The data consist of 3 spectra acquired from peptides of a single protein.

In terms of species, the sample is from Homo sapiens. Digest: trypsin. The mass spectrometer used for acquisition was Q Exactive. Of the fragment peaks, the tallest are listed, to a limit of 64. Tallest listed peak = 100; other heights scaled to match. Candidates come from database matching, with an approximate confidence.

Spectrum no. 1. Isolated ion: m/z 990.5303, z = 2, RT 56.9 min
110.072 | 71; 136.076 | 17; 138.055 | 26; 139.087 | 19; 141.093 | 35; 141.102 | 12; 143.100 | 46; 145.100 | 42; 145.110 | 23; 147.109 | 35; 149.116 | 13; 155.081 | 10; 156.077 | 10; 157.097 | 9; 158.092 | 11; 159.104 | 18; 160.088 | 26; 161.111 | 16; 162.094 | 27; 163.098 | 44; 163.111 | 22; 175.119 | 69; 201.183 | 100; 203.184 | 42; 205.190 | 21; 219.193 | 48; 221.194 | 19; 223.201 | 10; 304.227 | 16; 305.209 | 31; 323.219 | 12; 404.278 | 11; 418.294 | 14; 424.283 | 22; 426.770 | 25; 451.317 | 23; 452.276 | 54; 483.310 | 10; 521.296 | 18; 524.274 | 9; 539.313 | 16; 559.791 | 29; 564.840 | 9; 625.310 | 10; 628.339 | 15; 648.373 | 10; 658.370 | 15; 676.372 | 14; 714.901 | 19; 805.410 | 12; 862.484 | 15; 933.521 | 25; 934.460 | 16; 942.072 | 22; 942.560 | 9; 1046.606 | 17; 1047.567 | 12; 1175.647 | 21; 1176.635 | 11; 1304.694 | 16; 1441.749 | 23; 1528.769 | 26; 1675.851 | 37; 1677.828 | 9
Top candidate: [+304.2054]-FSHEEIAMATVTALR
Conf.: confident, 99%
Other possibilities: -
Ion assignments: 175.119 -> y1, 862.484 -> y8, 933.521 -> y9, 1046.606 -> y10, 1175.647 -> y11, 1304.694 -> y12, 1441.749 -> y13, 1528.769 -> y14, 452.276 -> b1, 539.313 -> b2, 676.372 -> b3, 805.410 -> b4, 934.460 -> b5, 559.791 -> b7^2, 625.310 -> b8^2, 158.092 -> y1-17, 521.296 -> b2-18, 658.370 -> b3-18, 424.283 -> a1, 648.373 -> a3, 110.072 -> immonium H

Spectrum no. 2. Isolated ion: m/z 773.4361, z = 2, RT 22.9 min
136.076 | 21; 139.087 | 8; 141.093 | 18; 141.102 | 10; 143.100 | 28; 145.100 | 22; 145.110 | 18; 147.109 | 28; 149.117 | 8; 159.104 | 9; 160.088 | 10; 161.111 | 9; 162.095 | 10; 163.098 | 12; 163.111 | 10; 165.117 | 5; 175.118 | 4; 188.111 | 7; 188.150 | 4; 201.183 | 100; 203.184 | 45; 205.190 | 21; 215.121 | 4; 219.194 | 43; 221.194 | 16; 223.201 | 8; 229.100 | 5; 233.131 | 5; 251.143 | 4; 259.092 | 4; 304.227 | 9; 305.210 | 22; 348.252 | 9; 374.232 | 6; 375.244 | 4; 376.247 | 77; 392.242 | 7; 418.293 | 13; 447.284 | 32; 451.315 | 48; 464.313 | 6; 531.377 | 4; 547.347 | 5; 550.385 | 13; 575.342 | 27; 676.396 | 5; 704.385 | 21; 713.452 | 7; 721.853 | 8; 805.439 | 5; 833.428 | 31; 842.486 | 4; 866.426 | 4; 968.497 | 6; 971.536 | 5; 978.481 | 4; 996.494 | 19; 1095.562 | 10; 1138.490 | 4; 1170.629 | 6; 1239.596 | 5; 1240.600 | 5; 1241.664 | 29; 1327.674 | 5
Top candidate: [+304.2054]-AAQEEYVK[+304.2054]
Conf.: confident, 99%
Other possibilities: -
Ion assignments: 451.315 -> y1, 550.385 -> y2, 713.452 -> y3, 842.486 -> y4, 971.536 -> y5, 1170.629 -> y7, 376.247 -> b1, 447.284 -> b2, 575.342 -> b3, 704.385 -> b4, 833.428 -> b5, 996.494 -> b6, 1095.562 -> b7, 978.481 -> b6-18, 348.252 -> a1, 547.347 -> a3, 676.396 -> a4, 968.497 -> a6, 136.076 -> immonium Y, 305.210 -> cleaved tag

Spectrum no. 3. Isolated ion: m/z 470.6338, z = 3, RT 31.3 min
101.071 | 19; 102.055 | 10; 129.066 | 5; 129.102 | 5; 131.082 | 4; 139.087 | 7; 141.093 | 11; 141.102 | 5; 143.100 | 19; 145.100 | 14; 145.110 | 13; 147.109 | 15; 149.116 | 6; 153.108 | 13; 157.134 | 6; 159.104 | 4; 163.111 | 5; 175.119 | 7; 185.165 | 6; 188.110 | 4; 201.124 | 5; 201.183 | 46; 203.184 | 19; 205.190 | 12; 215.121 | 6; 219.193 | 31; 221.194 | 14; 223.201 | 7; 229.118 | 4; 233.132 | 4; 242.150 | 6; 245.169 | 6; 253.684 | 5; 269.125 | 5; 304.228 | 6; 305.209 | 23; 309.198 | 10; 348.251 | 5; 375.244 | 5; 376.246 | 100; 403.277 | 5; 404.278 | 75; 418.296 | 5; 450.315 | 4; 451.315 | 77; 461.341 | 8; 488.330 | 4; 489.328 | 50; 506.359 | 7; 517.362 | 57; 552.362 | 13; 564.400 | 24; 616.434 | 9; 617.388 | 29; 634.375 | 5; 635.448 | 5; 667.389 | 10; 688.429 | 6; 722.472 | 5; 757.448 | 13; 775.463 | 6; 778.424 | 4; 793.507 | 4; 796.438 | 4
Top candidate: [+304.2054]-ALQASALK[+304.2054]
Conf.: confident, 99%
Other possibilities: -
Ion assignments: 451.315 -> y1, 564.400 -> y2, 635.448 -> y3, 722.472 -> y4, 793.507 -> y5, 376.246 -> b1, 489.328 -> b2, 617.388 -> b3, 688.429 -> b4, 775.463 -> b5, 757.448 -> b5-18, 348.251 -> a1, 461.341 -> a2, 101.071 -> immonium Q, 305.209 -> cleaved tag

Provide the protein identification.
Fructose-bisphosphate aldolase A (ALDOA, P04075).

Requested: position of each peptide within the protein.
FSHEEIAMATVTALR (244-258), ALQASALK (305-312), AAQEEYVK (323-330).

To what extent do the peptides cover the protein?
9%, that is 31 of 364 residues.